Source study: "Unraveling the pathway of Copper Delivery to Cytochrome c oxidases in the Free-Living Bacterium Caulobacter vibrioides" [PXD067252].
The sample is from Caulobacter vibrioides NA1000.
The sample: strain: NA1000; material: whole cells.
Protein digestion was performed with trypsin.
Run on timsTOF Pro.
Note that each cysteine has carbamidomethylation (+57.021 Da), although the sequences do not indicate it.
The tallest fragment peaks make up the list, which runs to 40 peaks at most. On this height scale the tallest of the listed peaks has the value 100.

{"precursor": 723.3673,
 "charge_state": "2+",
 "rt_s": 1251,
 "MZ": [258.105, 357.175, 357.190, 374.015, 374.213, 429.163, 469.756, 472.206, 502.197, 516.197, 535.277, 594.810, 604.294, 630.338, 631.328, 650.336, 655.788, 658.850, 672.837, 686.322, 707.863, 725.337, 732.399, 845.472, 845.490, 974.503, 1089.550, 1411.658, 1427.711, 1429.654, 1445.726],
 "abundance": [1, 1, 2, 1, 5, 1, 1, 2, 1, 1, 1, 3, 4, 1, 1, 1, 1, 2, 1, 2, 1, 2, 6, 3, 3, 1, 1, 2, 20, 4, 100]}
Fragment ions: p 1445.726; y6 732.399; y3 374.213; y5 604.294; y7 845.490; y10++ 594.810; b5 472.206; y3-NH3 357.190; y12++ 658.850; b3 258.105; y12-NH3++ 650.336; b4 357.175; y9 1089.550; y11++ 630.338
Peptide candidates: {"EGAVDELKTEQAR": "99%"}
Monoisotopic mass: 1444.7158 Da
Error: +2.9 ppm
Matched intensity: 74%
From protein: Localization factor PodJL (podJ, B8GXA0)
Location: 137-149
Observed mass: 1444.720 Da
Peptide ends: one end was not made by the enzyme
Order not shown by the fragments: T9-E10, Q11-R13